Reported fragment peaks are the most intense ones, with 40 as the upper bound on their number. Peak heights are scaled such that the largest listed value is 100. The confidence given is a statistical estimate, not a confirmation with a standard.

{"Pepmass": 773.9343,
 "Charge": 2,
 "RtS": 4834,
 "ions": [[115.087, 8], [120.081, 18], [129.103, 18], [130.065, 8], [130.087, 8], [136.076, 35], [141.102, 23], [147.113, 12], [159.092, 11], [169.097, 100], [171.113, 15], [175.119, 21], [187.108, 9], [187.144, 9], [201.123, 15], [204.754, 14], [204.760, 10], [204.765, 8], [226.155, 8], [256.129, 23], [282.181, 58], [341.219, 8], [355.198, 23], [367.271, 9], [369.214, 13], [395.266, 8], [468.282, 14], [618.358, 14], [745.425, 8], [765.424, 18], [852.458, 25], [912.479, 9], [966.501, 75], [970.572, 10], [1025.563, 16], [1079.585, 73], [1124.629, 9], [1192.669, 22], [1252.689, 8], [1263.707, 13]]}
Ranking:
#1 VSPAIINSFSTAALR	near certain
Modified residues: none
Chemical formula: C69H115N19O21
Monoisotopic mass: 1545.8515 Da
Explained intensity: 68%
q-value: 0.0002
Explained peaks: 120.081 (imm(F)) | 169.097 (b2-H2O) | 175.119 (y1) | 187.108 (b2) | 256.129 (internal SPA) | 282.181 (internal PAI) | 341.219 (internal IIN) | 355.198 (b4) | 369.214 (internal SPAI) | 395.266 (internal PAII) | 468.282 (b5) | 618.358 (y6) | 765.424 (y7) | 852.458 (y8) | 912.479 (b9-NH3) | 966.501 (y9) | 1079.585 (y10) | 1192.669 (y11) | 1263.707 (y12)

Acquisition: Proteins were cut into peptides with trypsin. MS used: Q Exactive.